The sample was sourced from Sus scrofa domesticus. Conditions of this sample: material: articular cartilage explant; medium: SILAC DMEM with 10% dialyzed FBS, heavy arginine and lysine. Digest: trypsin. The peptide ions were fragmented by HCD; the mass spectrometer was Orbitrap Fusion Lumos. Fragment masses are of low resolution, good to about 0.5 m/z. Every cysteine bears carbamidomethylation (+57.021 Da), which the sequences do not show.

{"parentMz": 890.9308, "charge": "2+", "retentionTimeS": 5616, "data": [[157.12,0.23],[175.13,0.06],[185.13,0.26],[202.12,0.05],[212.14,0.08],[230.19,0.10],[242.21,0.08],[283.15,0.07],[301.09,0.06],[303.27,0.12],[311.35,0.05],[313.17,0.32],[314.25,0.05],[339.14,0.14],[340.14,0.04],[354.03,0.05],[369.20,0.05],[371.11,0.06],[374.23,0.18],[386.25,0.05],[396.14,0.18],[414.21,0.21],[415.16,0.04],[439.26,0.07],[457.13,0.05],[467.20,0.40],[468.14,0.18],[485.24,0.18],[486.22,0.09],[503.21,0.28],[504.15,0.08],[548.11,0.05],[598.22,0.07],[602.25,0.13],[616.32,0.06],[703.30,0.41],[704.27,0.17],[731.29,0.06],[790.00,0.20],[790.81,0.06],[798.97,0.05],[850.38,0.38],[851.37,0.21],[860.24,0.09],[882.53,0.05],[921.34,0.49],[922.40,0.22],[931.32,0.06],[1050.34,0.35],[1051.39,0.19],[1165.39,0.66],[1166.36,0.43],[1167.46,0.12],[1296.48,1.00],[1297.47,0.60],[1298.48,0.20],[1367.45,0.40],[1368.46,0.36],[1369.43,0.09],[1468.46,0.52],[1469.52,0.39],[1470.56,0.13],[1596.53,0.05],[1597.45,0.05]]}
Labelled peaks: [(1296.48, "y12"), (1165.39, "y11"), (1297.47, "y12 M+1"), (1468.46, "y14"), (921.34, "y9"), (1166.36, "y11 M+1"), (703.30, "y7"), (1367.45, "y13"), (467.20, "b5-H2O"), (1469.52, "y14 M+1"), (850.38, "y8"), (1368.46, "y13 M+1"), (1050.34, "y10"), (313.17, "b3"), (503.21, "y5"), (185.13, "b2"), (157.12, "a2 or y1-H2O"), (922.40, "y9 M+1"), (414.21, "b4"), (851.37, "y8 M+1"), (790.00, "y15-H2O++"), (1051.39, "y10 M+1"), (374.23, "y4"), (485.24, "b5"), (396.14, "b4-H2O"), (704.27, "y7 M+1"), (602.25, "y6"), (303.27, "y3"), (860.24, "b8"), (504.15, "y5 M+1"), (598.22, "b6-H2O"), (175.13, "y1"), (931.32, "b9"), (731.29, "b7"), (616.32, "b6"), (457.13, "a5"), (1596.53, "y15"), (1597.45, "y15 M+1"), (386.25, "a4"), (798.97, "y15++"), (415.16, "b4 M+1")]
Ranking:
  AIQTAMDEAFTVEAGAR (prob. 0.99)
Theoretical neutral mass: 1779.8461 Da
Error: +0.5 ppm
Matched intensity: 84%
Backbone bonds with an ion: 14 of 16
Neutral mass: 1779.847 Da
Order not shown by the fragments: A1-I2, G15-A16